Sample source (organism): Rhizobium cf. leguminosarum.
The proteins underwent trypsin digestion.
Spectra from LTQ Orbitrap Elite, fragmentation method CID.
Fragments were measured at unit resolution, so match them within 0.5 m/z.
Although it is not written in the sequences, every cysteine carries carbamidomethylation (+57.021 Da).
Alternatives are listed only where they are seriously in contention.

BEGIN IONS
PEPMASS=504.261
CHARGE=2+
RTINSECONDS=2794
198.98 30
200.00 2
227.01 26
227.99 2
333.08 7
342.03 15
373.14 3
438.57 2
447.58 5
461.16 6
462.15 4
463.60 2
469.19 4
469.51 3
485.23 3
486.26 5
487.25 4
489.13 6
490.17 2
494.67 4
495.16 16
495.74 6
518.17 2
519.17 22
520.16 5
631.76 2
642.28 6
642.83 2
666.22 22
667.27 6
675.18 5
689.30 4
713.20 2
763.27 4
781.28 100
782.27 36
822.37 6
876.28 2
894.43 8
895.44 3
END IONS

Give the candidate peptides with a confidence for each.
{"ILDFGEGTR": "99%"}

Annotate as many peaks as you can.
a2 = 198.98, b2 = 227.01, y3 = 333.08, b3 = 342.03, y8^2+ = 447.58, a4 = 461.16, b4 = 489.13, b4 13C = 490.17, prec-H2O^2+ = 495.16, a5 = 518.17, y5 = 519.17, y5 13C = 520.16, y6 = 666.22, y6 13C = 667.27, b6 = 675.18, y7-H2O = 763.27, y7 = 781.28, y7 13C = 782.27, y8-H2O = 876.28, y8 = 894.43, y8 13C = 895.44

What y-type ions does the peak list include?
y3, y5, y6, y7 and y8.

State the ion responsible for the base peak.
That's y7 at m/z 781.28, in other words the last 7 residues (DFGEGTR), charge 1+.

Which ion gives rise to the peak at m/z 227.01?
The ion b2 accounts for m/z 227.01: the first 2 residues (IL), charge 1+.

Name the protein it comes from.
UvrABC system protein A (uvrA, A0A154IFI9, Rhizobium leguminosarum), residues 142 to 150 (shared; other genes: 1).